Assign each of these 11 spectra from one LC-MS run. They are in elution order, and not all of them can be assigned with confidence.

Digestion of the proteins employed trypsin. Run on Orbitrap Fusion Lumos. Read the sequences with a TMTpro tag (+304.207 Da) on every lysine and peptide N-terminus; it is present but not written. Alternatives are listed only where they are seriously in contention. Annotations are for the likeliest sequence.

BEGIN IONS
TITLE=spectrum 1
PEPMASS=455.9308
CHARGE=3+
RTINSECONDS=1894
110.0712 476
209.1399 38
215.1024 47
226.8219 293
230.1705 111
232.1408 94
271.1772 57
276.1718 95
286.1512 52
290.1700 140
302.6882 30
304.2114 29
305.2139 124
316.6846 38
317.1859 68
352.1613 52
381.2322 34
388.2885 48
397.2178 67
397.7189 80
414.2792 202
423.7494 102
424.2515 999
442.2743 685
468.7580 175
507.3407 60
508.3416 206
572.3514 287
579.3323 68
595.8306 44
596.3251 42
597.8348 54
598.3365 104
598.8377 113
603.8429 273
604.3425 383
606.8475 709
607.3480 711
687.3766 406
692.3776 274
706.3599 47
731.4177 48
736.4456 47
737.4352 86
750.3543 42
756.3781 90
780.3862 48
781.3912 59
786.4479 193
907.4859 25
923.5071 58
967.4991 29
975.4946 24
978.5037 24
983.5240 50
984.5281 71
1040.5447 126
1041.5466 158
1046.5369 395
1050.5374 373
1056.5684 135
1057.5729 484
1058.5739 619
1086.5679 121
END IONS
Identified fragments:
| m/z | ion |
|---|---|
| 110.0712 | Imm-H |
| 271.1772 | y2-NH3+ |
| 290.1700 | b2++ |
| 305.2139 | cleaved tag |
| 352.1613 | int. HVD |
| 397.2178 | b4++ |
| 397.7189 | b4++ 13C |
| 414.2792 | a1+ |
| 442.2743 | b1+ |
| 572.3514 | y5+ |
| 579.3323 | b2+ |
| 595.8306 | b8++ |
| 687.3766 | y6+ |
| 786.4479 | y7+ |
| 923.5071 | y8+ |
Putative IDs:
1. HHVDVGQIR picked at isotope +1: high

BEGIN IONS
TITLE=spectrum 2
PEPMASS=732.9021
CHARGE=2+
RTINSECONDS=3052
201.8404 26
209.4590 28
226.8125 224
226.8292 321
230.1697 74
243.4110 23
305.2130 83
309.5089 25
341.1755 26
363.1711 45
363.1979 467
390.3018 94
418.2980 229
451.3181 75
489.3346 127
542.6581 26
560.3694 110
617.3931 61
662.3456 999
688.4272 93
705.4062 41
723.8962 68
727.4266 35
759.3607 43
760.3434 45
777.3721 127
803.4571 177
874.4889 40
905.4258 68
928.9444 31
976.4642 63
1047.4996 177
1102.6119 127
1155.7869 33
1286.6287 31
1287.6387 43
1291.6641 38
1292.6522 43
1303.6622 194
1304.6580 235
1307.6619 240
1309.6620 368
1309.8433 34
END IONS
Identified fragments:
| m/z | ion |
|---|---|
| 305.2130 | cleaved tag |
| 363.1979 | y3+ |
| 390.3018 | a1+ |
| 418.2980 | b1+ |
| 489.3346 | b2+ |
| 560.3694 | b3+ |
| 617.3931 | b4+ |
| 662.3456 | y6+ |
| 688.4272 | b5+ |
| 723.8962 | prec-H2O++ |
| 759.3607 | y7-H2O+ |
| 760.3434 | y7-NH3+ |
| 777.3721 | y7+ |
| 803.4571 | b6+ |
| 874.4889 | b7+ |
| 905.4258 | y9+ |
| 976.4642 | y10+ |
| 1047.4996 | y11+ |
| 1102.6119 | b9+ |
Putative IDs:
1. LAAGAN(+0.98)ALDTSR: very high

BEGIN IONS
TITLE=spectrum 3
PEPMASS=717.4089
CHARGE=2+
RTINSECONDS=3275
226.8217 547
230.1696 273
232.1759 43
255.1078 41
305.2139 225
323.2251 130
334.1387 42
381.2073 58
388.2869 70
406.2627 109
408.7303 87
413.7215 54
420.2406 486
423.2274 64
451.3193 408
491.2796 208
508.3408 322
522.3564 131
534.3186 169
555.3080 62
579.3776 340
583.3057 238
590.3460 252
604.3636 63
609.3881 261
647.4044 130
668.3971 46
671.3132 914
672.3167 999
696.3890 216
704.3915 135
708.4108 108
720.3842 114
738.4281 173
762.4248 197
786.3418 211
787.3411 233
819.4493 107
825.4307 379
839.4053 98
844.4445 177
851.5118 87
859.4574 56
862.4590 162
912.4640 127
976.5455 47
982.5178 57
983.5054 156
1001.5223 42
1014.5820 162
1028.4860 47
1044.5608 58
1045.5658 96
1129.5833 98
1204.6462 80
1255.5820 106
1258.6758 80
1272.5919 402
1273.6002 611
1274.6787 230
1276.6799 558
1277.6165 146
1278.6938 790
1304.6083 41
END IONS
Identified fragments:
| m/z | ion |
|---|---|
| 305.2139 | cleaved tag |
| 420.2406 | b1+ |
| 451.3193 | y1+ |
| 522.3564 | y2+ |
| 555.3080 | a2+ |
| 583.3057 | b2+ |
| 609.3881 | y3+ |
| 668.3971 | a3+ |
| 696.3890 | b3+ |
| 708.4108 | prec-H2O++ |
| 738.4281 | y4+ |
| 825.4307 | b4+ |
| 851.5118 | y5+ |
| 912.4640 | b5+ |
| 983.5054 | b6+ |
| 1014.5820 | y6+ |
Putative IDs:
1. DYLQ(+0.98)SAK: very high

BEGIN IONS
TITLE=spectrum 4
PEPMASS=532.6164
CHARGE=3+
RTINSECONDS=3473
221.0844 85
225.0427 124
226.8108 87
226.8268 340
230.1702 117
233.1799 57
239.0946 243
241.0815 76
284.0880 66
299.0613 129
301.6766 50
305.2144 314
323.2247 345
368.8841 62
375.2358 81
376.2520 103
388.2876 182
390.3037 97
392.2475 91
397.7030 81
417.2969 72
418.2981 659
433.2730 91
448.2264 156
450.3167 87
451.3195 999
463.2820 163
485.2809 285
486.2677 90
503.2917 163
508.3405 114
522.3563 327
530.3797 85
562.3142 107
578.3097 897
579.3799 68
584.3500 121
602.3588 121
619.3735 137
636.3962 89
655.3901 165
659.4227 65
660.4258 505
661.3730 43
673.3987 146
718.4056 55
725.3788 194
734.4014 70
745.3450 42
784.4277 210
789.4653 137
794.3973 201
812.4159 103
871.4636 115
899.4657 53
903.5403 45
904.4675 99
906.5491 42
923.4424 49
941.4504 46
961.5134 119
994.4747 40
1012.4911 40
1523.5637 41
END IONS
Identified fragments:
| m/z | ion |
|---|---|
| 305.2144 | cleaved tag |
| 375.2358 | y3+ |
| 392.2475 | b1+ |
| 463.2820 | b2+ |
| 485.2809 | y4-H2O+ |
| 486.2677 | y4-NH3+ |
| 503.2917 | y4+ |
| 578.3097 | b3+ |
| 584.3500 | y5-H2O+ |
| 602.3588 | y5+ |
| 655.3901 | y6-H2O+ |
| 673.3987 | y6+ |
| 725.3788 | b4+ |
| 784.4277 | y7+ |
| 794.3973 | b5-H2O+ |
| 812.4159 | b5+ |
| 871.4636 | y8+ |
| 923.4424 | b6+ |
| 994.4747 | b7+ |
Putative IDs:
1. SADFSE(-18.01)AVQTVR: low
2. SADFS(-18.01)EAVQTVR: very low
The fragments leave the site open.

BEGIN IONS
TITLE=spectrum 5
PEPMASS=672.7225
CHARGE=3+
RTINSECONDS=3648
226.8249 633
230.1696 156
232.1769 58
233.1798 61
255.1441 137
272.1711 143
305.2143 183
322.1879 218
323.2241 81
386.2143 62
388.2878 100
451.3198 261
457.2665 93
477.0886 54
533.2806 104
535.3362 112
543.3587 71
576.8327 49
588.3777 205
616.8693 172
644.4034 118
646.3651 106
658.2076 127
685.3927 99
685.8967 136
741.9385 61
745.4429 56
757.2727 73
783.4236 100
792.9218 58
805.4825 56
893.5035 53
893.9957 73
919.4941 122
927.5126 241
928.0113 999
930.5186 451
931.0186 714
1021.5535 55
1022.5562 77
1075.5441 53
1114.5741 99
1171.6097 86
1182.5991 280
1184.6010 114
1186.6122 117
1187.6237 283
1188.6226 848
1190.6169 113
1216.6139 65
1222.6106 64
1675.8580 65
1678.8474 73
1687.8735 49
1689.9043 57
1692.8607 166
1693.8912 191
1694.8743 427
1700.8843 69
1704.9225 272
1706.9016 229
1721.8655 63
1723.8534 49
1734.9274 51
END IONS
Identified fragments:
| m/z | ion |
|---|---|
| 255.1441 | y2-NH3+ |
| 272.1711 | y2+ |
| 305.2143 | cleaved tag |
| 386.2143 | y3+ |
| 533.2806 | y4+ |
| 535.3362 | b4++ |
| 616.8693 | b5++ |
| 646.3651 | y5+ |
| 685.3927 | b6++ |
| 685.8967 | b6++ 13C |
| 741.9385 | b7++ |
| 783.4236 | y6+ |
Putative IDs:
1. GKFQYHLFNPR picked at isotope +1: high

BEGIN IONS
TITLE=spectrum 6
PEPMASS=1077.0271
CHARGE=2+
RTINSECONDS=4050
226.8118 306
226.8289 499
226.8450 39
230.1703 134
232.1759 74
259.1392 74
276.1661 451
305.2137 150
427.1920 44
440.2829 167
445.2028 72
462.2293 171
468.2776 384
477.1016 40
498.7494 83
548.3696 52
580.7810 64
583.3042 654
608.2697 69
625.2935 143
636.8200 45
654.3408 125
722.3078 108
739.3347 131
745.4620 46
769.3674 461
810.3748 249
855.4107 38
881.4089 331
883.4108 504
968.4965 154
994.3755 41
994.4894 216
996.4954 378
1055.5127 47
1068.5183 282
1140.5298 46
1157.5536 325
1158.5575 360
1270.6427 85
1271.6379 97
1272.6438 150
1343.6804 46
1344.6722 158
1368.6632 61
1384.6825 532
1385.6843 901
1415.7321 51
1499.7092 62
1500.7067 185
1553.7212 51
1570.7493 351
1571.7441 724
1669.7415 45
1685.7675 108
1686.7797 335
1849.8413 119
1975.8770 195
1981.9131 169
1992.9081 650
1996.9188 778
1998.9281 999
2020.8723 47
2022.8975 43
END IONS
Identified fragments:
| m/z | ion |
|---|---|
| 259.1392 | y2-NH3+ |
| 276.1661 | y2+ |
| 305.2137 | cleaved tag |
| 440.2829 | a1+ |
| 445.2028 | y4-NH3+ |
| 462.2293 | y4+ |
| 468.2776 | b1+ |
| 583.3042 | b2+ |
| 608.2697 | y5-NH3+ |
| 625.2935 | y5+ |
| 654.3408 | b3+ |
| 722.3078 | y6-NH3+ |
| 739.3347 | y6+ |
| 769.3674 | b4+ |
| 810.3748 | y7+ |
| 855.4107 | a5+ |
| 881.4089 | y8+ |
| 883.4108 | b5+ |
| 968.4965 | a6+ |
| 994.4894 | y9+ |
| 996.4954 | b6+ |
| 1068.5183 | prec-NH3++ |
| 1140.5298 | y10-NH3+ |
| 1157.5536 | y10+ |
| 1158.5575 | y10+ 13C |
| 1270.6427 | y11+ |
| 1271.6379 | y11+ 13C |
| 1272.6438 | b8+ |
| 1343.6804 | b9+ |
| 1384.6825 | y12+ |
| 1499.7092 | y13+ |
| 1553.7212 | y14-NH3+ |
| 1570.7493 | y14+ |
| 1685.7675 | y15+ |
Putative IDs:
1. YDAN(+0.98)NIYLAANYGETR: very high

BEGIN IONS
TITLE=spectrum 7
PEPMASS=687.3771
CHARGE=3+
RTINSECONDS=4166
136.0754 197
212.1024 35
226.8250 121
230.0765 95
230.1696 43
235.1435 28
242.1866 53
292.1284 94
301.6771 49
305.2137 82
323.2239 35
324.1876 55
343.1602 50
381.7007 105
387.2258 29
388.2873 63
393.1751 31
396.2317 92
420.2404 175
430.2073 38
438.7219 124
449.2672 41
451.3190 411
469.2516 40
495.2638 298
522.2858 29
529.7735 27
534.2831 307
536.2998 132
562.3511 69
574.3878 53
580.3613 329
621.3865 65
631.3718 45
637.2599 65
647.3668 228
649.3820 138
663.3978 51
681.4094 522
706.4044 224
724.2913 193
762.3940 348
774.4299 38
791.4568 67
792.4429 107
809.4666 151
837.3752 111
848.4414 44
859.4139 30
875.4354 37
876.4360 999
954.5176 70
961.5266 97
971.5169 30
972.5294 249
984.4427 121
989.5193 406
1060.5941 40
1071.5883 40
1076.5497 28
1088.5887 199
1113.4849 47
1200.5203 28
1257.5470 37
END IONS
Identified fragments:
| m/z | ion |
|---|---|
| 136.0754 | Imm-Y |
| 230.0765 | int. DN |
| 292.1284 | int. YQ |
| 305.2137 | cleaved tag |
| 343.1602 | int. NLD |
| 393.1751 | int. YQT |
| 396.2317 | y4-H2O++ |
| 420.2404 | b1+ |
| 451.3190 | y1+ |
| 534.2831 | b2+ |
| 536.2998 | y6++ |
| 562.3511 | y2-H2O+ |
| 580.3613 | y2+ |
| 647.3668 | b3+ |
| 663.3978 | y3-H2O+ |
| 681.4094 | y3+ |
| 762.3940 | b4+ |
| 791.4568 | y4-H2O+ |
| 792.4429 | y4-NH3+ |
| 809.4666 | y4+ |
| 848.4414 | a5+ |
| 859.4139 | b5-NH3+ |
| 876.4360 | b5+ |
| 954.5176 | y5-H2O+ |
| 961.5266 | a6+ |
| 971.5169 | b6-H2O+ |
| 972.5294 | y5+ |
| 989.5193 | b6+ |
| 1060.5941 | a7+ |
| 1071.5883 | y6+ |
| 1088.5887 | b7+ |
Putative IDs:
1. N(+0.98)NLDNLVYQTEK: very high

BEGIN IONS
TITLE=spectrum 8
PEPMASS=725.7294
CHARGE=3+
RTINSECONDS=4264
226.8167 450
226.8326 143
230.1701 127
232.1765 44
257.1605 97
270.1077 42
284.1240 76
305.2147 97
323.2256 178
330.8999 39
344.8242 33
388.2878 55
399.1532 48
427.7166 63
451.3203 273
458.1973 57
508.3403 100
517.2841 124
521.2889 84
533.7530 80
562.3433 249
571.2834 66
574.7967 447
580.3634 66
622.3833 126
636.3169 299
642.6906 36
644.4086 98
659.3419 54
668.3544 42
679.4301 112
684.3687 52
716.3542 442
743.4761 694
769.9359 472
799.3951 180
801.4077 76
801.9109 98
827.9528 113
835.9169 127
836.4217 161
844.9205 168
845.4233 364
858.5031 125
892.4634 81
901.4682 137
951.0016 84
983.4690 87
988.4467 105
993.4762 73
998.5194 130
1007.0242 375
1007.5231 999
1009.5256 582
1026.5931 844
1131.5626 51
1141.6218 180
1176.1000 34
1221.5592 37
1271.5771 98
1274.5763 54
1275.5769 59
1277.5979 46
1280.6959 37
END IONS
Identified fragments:
| m/z | ion |
|---|---|
| 257.1605 | y2-NH3+ |
| 284.1240 | int. DPA |
| 305.2147 | cleaved tag |
| 399.1532 | int. DPAD |
| 517.2841 | b6++ |
| 521.2889 | b2+ |
| 574.7967 | b7++ |
| 636.3169 | b3+ |
| 644.4086 | y6+ |
| 716.3542 | b10++ |
| 743.4761 | y7+ |
| 769.9359 | y14++ |
| 801.4077 | b12++ |
| 801.9109 | b12++ 13C |
| 835.9169 | b13-H2O++ |
| 836.4217 | b13-H2O++ 13C |
| 844.9205 | b13++ |
| 845.4233 | b13++ 13C |
| 858.5031 | y8+ |
| 892.4634 | b14-H2O++ |
| 901.4682 | b14++ |
| 951.0016 | b15++ |
| 1026.5931 | y10+ |
| 1131.5626 | b7-NH3+ |
| 1141.6218 | y11+ |
| 1280.6959 | y12-NH3+ |
Putative IDs:
1. SEDQLRDPADVASLVVR picked at isotope +1: very high

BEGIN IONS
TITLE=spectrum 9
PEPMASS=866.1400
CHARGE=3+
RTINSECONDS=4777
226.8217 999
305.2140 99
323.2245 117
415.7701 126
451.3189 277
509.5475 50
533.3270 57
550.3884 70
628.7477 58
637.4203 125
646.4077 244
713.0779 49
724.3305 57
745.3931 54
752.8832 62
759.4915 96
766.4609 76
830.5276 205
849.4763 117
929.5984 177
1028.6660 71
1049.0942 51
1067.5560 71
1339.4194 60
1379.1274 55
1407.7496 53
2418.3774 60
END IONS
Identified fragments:
| m/z | ion |
|---|---|
| 305.2140 | cleaved tag |
| 451.3189 | y1+ |
| 533.3270 | b2+ |
| 550.3884 | y2+ |
| 637.4203 | y3+ |
| 646.4077 | b3+ |
| 759.4915 | b4+ |
| 766.4609 | y4+ |
| 830.5276 | b5+ |
| 929.5984 | b6+ |
| 1028.6660 | b7+ |
| 1067.5560 | y7+ |
Putative IDs:
1. EVIIAVVGADEQGEDESVK picked at isotope +1: high
2. EVIIAVVGADDQGEEESVK picked at isotope +1: very low
More than one sequence is compatible with the scan.

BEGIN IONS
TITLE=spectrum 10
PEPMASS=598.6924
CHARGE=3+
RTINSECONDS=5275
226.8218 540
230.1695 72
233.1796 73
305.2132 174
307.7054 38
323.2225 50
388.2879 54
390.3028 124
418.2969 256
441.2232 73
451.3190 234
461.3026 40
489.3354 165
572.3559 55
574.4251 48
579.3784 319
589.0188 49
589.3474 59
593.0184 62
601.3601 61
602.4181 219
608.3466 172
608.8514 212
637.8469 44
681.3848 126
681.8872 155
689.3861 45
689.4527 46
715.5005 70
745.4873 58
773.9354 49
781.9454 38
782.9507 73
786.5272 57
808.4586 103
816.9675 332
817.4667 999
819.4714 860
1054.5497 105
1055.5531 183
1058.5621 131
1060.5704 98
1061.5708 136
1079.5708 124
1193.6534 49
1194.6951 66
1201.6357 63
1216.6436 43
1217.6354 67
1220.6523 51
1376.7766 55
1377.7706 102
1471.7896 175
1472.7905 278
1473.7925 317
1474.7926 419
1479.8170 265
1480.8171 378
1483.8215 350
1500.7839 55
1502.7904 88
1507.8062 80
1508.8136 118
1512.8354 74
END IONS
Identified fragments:
| m/z | ion |
|---|---|
| 305.2132 | cleaved tag |
| 390.3028 | a1+ |
| 418.2969 | b1+ |
| 451.3190 | y1+ |
| 489.3354 | b2+ |
| 574.4251 | a3+ |
| 579.3784 | y3+ |
| 593.0184 | prec-NH3+++ |
| 602.4181 | b3+ |
| 715.5005 | b4+ |
| 1079.5708 | y7+ |
| 1376.7766 | y10+ |
Putative IDs:
1. IALISYIDGAK + a sodium ion in place of a proton (+21.982 Da) (site open): high

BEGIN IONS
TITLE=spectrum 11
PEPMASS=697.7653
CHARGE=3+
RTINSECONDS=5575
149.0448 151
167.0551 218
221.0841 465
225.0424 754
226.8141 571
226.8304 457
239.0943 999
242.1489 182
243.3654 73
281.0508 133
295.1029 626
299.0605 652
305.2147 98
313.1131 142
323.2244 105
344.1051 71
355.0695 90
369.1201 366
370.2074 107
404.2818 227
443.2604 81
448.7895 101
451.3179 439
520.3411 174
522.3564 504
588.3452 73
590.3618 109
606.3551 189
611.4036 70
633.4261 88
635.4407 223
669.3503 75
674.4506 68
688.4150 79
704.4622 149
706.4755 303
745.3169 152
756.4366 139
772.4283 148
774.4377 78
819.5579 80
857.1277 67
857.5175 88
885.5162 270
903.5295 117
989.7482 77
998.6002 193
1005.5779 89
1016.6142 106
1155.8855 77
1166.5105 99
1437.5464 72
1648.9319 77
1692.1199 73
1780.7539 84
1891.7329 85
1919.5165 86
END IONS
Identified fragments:
| m/z | ion |
|---|---|
| 305.2147 | cleaved tag |
| 370.2074 | int. LQQ |
| 404.2818 | b1+ |
| 451.3179 | y1+ |
| 522.3564 | y2+ |
| 588.3452 | b2-H2O+ |
| 606.3551 | b2+ |
| 635.4407 | y3+ |
| 706.4755 | y4+ |
| 772.4283 | b4-H2O+ |
| 819.5579 | y5+ |
| 885.5162 | b5-H2O+ |
| 903.5295 | b5+ |
| 998.6002 | b6-H2O+ |
| 1016.6142 | b6+ |
Putative IDs:
1. VW(+15.99)PSILQQIAIAK: moderate